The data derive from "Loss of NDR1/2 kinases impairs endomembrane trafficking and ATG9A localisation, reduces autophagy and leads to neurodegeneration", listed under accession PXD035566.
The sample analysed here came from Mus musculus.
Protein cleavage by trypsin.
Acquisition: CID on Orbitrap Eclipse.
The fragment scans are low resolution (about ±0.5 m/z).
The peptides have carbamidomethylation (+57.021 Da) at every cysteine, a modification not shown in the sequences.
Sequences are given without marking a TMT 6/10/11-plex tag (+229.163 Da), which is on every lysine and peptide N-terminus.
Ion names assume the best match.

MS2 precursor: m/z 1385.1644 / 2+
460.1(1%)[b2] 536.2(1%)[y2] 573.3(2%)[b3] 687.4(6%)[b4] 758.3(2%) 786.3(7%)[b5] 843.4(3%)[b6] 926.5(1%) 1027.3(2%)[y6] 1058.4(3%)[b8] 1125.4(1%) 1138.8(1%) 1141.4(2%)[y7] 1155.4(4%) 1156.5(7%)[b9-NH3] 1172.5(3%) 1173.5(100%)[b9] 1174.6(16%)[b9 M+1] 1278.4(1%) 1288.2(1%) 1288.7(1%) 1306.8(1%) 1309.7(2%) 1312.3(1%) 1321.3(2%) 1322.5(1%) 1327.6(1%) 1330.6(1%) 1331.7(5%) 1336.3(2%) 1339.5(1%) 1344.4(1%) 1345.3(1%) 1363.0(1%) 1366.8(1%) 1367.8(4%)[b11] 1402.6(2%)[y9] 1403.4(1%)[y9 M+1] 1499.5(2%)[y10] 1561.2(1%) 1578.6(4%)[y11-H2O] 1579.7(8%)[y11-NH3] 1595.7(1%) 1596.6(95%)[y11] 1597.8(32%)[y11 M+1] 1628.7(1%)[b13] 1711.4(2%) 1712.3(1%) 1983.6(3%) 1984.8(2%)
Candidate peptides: {"TELNVGSQDPPNFNTCTECK": "99%"}
PTMs: only the fixed ones
Intensity explained: 86%
Bonds covered: 12 of 19
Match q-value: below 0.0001
Organism: Mus musculus
Precursor neutral mass: 2768.314 Da
Order not fixed by the main ion series: T1-E2, S7-Q8, N12-F13, T15-E18, C19-K20